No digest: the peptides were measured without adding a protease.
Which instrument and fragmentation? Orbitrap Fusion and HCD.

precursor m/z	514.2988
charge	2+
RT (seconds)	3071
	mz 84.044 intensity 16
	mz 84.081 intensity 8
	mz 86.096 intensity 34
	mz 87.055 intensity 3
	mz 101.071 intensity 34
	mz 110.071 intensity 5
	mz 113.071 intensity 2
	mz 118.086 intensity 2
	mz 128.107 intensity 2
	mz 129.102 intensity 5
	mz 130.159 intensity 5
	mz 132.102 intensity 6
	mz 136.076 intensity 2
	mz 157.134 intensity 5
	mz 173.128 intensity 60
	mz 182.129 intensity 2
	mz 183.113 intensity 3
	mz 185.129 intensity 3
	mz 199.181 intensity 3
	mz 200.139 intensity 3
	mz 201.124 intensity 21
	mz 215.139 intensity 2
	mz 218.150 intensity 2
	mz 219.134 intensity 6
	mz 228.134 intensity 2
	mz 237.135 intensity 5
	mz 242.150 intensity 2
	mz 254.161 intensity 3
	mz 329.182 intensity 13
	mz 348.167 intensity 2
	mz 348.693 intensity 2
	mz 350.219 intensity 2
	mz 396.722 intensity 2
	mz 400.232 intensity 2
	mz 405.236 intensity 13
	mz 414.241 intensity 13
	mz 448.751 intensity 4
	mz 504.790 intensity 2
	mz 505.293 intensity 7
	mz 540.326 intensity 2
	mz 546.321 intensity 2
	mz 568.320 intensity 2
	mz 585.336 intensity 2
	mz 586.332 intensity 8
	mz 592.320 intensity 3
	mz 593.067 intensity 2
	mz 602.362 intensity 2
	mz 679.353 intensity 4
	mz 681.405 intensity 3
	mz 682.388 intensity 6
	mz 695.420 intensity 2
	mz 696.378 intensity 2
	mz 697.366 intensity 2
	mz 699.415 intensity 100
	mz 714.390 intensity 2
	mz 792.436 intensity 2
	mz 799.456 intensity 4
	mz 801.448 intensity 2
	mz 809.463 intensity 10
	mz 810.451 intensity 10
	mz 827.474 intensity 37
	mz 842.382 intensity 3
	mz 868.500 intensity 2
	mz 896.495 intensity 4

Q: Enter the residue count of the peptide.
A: 9 residues long.

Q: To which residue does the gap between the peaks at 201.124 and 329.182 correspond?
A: Taking the difference yields 128.058, in agreement with glutamine (Q), residue mass 128.059.

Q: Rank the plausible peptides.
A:
1) SLQPRLNSI (prob. 0.99)

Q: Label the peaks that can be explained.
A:
84.044	immonium Q-NH3
86.096	immonium L/I
87.055	immonium N
101.071	immonium Q
132.102	y1
173.128	a2
183.113	b2-H2O
200.139	internal LN-CO
201.124	b2
219.134	y2
228.134	internal LN
242.150	internal LQ
254.161	internal PR
329.182	b3
396.722	b7-NH3²⁺
405.236	b7²⁺
414.241	y7²⁺
448.751	b8²⁺
505.293	p-H2O²⁺
568.320	internal PRLNS
585.336	y5-NH3
602.362	y5
681.405	y6-H2O
682.388	y6-NH3
695.420	b6
699.415	y6
792.436	b7-NH3
809.463	b7
810.451	y7-NH3
827.474	y7
868.500	a8
896.495	b8

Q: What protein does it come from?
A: THO complex subunit 5 (THOC5, Q13769), residues 228 to 236.